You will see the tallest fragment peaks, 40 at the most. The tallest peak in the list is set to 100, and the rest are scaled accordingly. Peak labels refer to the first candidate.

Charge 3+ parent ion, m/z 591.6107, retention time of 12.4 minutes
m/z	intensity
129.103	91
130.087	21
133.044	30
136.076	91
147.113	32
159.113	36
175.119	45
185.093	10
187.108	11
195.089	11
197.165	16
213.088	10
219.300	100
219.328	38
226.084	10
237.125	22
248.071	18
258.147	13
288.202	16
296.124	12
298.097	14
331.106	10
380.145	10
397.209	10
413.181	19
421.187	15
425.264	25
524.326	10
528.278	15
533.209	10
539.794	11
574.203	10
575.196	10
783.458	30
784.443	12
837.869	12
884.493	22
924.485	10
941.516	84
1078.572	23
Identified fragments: [(175.119, "y(1) +R"), (288.202, "y(2) +I"), (425.264, "y(3) +H"), (524.326, "y(4) +V"), (783.458, "y(7) +GTT"), (884.493, "y(8) +T"), (941.516, "y(9) +G"), (1078.572, "y(10) +H"), (539.794, "y(10)^2"), (187.108, "b(2) +VS"), (924.485, "y(9)-NH3"), (159.113, "a(2)"), (133.044, "immonium C(cam)")]
Leading candidate: VSC[Carbamidomethyl]STC[Carbamidomethyl]HGTGTTVHIR - 0.99
Mods: carbamidomethylation on C3 and carbamidomethylation on C6 | Molecular formula: C70H117N25O25S2 | Calculated mass: 1771.8094 Da | Precursor error: +0.5 ppm | Share of listed intensity explained: 36% | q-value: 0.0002 | Protein match: DnaJ homolog 1, mitochondrial (MDJ1, P35191) | Precursor neutral mass: 1771.810 Da | Order not shown by the fragments: V1-S2, C3-C6, G10-T12

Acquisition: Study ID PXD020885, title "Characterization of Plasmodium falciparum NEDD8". Material from Saccharomyces cerevisiae was analysed. Proteins were digested with trypsin. MS2 spectra: HCD, acquired on Q Exactive HF.